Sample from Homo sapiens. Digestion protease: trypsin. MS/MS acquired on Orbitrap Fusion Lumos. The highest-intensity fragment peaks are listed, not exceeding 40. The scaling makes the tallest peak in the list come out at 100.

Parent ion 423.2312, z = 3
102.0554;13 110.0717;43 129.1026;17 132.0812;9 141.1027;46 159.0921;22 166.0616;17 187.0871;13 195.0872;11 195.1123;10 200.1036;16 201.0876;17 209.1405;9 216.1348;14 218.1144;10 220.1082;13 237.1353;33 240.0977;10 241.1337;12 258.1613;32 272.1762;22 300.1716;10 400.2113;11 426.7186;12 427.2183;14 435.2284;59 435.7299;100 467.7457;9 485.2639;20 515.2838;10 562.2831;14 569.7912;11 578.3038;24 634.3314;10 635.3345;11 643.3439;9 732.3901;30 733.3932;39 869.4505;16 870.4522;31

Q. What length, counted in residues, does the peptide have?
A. The peptide has 11 residues.

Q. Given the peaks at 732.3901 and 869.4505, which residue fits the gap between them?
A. The observed gap, 137.0604, agrees with the residue mass of histidine (H), 137.0589.

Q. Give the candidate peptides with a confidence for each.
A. LWVHGLSKEQA
Conf.: secure

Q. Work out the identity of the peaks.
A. 102.06 [Imm-E], 110.07 [Imm-H], 159.09 [Imm-W], 200.10 [y2-H2O], 201.09 [y2-NH3], 218.11 [y2], 272.18 [a2], 300.17 [b2], 426.72 [y8-NH3++], 435.23 [y8++], 562.28 [y5], 732.39 [y7], 869.45 [y8]

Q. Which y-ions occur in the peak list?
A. y2, y5, y7 and y8.

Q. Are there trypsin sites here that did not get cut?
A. Yes; the enzyme missed 1, after K8.

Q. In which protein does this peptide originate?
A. Semenogelin-2 (SEMG2, Q02383), residues 166 to 176.

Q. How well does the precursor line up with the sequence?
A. The calculated m/z comes out at 423.2313, for an error of -0.2 ppm.